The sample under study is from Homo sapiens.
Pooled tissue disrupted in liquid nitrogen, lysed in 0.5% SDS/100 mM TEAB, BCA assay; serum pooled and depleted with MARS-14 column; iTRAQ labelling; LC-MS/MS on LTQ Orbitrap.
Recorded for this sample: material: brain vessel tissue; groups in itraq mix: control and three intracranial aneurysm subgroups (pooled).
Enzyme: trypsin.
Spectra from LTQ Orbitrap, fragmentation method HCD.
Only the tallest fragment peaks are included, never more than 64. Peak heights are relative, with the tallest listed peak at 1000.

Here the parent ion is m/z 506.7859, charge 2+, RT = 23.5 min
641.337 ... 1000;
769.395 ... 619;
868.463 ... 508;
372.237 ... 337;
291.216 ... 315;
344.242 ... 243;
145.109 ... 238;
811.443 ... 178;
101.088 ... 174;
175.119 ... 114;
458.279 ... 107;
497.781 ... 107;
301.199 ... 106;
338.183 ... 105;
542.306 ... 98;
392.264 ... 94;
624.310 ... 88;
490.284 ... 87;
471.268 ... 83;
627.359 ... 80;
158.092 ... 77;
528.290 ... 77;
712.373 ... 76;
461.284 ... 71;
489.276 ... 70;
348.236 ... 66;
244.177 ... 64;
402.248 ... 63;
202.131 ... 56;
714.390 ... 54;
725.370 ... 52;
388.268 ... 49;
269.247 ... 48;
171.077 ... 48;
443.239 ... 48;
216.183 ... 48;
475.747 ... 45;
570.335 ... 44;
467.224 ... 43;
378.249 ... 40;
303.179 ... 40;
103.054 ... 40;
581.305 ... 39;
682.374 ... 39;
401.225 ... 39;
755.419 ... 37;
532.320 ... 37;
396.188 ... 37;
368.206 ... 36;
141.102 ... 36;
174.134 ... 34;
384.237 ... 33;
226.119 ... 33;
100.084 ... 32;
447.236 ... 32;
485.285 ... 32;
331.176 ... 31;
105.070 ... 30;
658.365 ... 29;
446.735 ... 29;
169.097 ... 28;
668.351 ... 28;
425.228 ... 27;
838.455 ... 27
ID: (+144.10)-GPSGPQGIR (0.90)
PTMs: an iTRAQ 4-plex tag on the N-terminus; Molecular formula: C40[13C]3H73N14[15N]O13; Intensity explained: 18%; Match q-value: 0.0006; Organism: Homo sapiens; Neutral mass: 1011.557 Da; Order not shown by the fragments: P5-Q6
Ions assigned:
175.119	y1
570.335	y5
627.359	y6
714.390	y7
811.443	y8
202.131	b1
443.239	b4
668.351	b6
725.370	b7
838.455	b8
158.092	y1-NH3
368.206	b3-H2O
425.228	b4-H2O
174.134	a1
497.781	precursor-H2O²⁺
145.109	tag ion